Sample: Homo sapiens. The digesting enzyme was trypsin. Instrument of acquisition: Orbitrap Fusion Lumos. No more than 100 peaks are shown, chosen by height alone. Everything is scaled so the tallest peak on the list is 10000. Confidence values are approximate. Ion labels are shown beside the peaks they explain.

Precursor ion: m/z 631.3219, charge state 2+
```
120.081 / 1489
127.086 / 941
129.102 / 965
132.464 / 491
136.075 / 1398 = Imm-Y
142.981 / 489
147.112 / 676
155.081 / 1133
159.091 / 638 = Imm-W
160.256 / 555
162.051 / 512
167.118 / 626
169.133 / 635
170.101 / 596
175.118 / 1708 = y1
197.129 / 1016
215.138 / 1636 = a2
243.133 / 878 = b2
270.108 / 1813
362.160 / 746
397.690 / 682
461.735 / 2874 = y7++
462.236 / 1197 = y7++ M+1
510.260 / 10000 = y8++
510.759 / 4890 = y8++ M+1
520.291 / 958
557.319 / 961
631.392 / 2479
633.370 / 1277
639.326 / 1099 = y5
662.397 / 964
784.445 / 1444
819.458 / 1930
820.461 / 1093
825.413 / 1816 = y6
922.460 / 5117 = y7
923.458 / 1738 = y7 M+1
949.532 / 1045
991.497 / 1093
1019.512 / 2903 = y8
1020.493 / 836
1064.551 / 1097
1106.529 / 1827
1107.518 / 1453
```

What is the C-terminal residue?
Arginine (R).

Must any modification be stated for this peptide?
No reportable modification.

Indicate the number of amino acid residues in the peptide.
Its length is 10 residues.

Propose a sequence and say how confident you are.
ELPPWMYGLR
Est. probability: 0.99
Probably co-isolated: GPDGDWLTMLR/2 at m/z 630.80, with b2 155.08, b3 270.11, y4 520.29, y6 819.46, y8 991.50, y9 1106.53